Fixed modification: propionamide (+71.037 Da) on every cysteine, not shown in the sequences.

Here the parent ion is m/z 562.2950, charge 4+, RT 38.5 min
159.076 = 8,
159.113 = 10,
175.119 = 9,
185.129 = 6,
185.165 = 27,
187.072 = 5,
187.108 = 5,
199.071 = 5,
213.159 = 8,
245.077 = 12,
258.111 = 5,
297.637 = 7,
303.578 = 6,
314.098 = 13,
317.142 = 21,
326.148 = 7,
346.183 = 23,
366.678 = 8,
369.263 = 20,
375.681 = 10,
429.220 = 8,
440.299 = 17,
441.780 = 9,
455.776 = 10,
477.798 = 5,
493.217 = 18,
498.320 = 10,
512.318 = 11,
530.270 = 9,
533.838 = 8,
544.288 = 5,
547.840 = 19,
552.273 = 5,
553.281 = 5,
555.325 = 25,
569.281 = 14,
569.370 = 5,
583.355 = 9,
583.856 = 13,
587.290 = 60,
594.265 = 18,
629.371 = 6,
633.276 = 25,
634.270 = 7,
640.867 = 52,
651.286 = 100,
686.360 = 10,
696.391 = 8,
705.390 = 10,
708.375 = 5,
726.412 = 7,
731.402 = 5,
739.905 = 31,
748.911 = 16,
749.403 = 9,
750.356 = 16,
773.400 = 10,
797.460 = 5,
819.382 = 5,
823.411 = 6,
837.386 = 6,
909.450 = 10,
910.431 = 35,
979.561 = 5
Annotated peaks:
* 175.119 = y1
* 346.183 = y3
* 493.217 = y4
* 594.265 = y5
* 297.637 = y5 2+
* 651.286 = y6
* 326.148 = y6 2+
* 750.356 = y7
* 375.681 = y7 2+
* 837.386 = y8
* 369.263 = b3
* 440.299 = b4
* 555.325 = b5
* 797.460 = b8
* 455.776 = b9 2+
* 512.318 = b10 2+
* 547.840 = b11 2+
* 583.355 = b12 2+
* 640.867 = b13 2+
* 705.390 = b14 2+
* 748.911 = b15 2+
* 429.220 = y4-CH4SO
* 530.270 = y5-CH4SO
* 587.290 = y6-CH4SO
* 633.276 = y6-H2O
* 317.142 = y6-H2O 2+
* 686.360 = y7-CH4SO
* 366.678 = y7-H2O 2+
* 819.382 = y8-H2O
* 696.391 = b14-H2O 2+
* 739.905 = b15-H2O 2+
* 159.076 = int(GT)
* 159.113 = int(SV-CO)
* 185.129 = int(LA)
* 185.165 = int(IV-CO)
* 187.072 = int(AN(deam))
* 187.108 = int(SV)
* 213.159 = int(IV)
* 245.077 = int(DE)
* 258.111 = int(AAD)
* 583.856 = b12 2+ iso1
Rank 1: RIVAN(deam)GKGILAADESVGTM(ox)GNR (high, 99%)
Chemical formula: C92H160N30O33S; Backbone bonds with an ion: 16 of 21; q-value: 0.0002; Precursor neutral mass: 2245.151 Da; Residues whose order the peaks leave open: R1-V3, G6-G8, G20-N21

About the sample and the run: This one is from Bos taurus. Recorded for this sample: strain: German Holstein; material: kidney cortex and medulla; medium: total mixed ration, 15% crude protein. Proteins were digested with trypsin. Source instrument: Q Exactive HF.